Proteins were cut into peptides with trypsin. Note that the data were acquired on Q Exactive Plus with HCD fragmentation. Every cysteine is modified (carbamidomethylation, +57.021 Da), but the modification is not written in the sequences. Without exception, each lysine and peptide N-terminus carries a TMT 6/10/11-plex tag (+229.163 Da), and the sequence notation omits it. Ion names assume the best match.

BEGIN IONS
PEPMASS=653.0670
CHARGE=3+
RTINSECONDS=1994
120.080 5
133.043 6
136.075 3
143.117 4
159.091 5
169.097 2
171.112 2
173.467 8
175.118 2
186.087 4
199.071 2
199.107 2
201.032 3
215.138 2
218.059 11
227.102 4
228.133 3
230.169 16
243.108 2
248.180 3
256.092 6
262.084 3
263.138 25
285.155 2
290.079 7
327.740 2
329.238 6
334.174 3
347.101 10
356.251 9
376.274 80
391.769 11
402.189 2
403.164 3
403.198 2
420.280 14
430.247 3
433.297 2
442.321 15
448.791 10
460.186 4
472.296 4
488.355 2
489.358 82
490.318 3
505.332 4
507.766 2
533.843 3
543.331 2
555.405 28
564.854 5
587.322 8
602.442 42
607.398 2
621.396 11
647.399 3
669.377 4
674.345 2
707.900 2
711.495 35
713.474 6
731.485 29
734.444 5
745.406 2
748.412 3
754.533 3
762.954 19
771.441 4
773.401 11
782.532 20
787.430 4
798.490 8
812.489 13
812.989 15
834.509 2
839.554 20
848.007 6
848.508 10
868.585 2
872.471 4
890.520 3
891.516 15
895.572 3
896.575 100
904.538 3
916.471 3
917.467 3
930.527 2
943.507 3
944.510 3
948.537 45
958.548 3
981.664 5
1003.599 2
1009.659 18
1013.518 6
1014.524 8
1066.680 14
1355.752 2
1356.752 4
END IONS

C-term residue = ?
Lysine (K).

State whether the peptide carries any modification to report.
No, none to report.

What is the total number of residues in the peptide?
It has 15 residues.

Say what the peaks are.
mz,ion
133.043,imm C(cam)
143.117,internal-GI-CO
171.112,internal-GI
186.087,internal-GAG
218.059,internal-GC
228.133,internal-VGA
230.169,cleaved tag
243.108,internal-GAGG
262.084,internal-CE-CO
285.155,internal-VGAG
290.079,internal-CE
329.238,b1
347.101,internal-GCE
376.274,y1
403.164,internal-CEL
442.321,b2
460.186,internal-IGCE
489.358,y2
555.405,b3
602.442,y3
647.399,p-NH3^3
711.495,b5
713.474,y4-H2O
731.485,y4
754.533,a6
782.532,b6
839.554,b7
868.585,a8
891.516,y5
896.575,b8
930.527,y6-H2O
948.537,y6
981.664,a9
1009.659,b9
1066.680,b10
1355.752,b12
1356.752,b12 13C

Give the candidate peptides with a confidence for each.
VLLVGAGGIGCELLK [confident]
Likely also present: DLEWVAPELEELQR (3+), giving y1 175.118, b3 587.322, y5 674.345, b4 773.401, y6 787.430, b5 872.471, y7 916.471, b6 943.507, y8 1013.518